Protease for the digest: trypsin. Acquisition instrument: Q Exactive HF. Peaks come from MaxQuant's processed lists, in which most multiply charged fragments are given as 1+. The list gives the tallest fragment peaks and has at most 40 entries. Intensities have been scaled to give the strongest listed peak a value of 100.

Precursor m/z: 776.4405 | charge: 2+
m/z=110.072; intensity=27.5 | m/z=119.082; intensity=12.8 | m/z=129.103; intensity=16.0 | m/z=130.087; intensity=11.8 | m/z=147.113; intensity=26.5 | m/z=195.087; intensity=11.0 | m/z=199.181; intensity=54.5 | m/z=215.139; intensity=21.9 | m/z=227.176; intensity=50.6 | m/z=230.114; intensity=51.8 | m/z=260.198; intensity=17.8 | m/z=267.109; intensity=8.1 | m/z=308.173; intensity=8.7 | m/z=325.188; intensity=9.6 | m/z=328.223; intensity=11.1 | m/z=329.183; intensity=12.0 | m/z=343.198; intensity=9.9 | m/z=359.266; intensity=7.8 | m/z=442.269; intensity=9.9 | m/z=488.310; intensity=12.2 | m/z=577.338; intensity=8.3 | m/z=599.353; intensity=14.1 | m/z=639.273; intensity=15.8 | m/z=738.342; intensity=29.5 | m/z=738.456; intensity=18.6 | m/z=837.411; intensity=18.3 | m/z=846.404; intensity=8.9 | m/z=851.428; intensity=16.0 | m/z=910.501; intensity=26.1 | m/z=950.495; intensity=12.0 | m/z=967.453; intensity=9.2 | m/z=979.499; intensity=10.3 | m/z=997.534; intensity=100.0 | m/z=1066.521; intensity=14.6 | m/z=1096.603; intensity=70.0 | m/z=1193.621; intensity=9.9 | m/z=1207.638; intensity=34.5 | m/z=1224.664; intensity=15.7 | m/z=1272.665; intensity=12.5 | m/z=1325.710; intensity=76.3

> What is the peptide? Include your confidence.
{"ILTQVSGDHLEVIK": "99%"}

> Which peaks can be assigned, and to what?
- imm(H), 110.072
- y1-H2O, 129.103
- y1-NH3, 130.087
- y1, 147.113
- a2, 199.181
- internal-LT, 215.139
- b2, 227.176
- internal-TQ, 230.114
- y2, 260.198
- internal-LTQ-H2O, 325.188
- b3, 328.223
- internal-TQV, 329.183
- internal-LTQ, 343.198
- y3, 359.266
- internal-LTQV, 442.269
- y4, 488.310
- y6, 738.456
- y8, 910.501
- y9, 997.534
- y10, 1096.603
- b11, 1193.621
- y11-NH3, 1207.638
- y11, 1224.664
- y12, 1325.710

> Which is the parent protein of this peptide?
Putrescine aminotransferase (patA1, A0ABY3YVX3), residues 399 to 412.

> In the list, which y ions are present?
y1, y2, y3, y4, y6, y8, y9, y10, y11 and y12.

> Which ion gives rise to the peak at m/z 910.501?
The signal at m/z 910.501 is annotated y8: the last 8 residues (GDHLEVIK), charge 1+.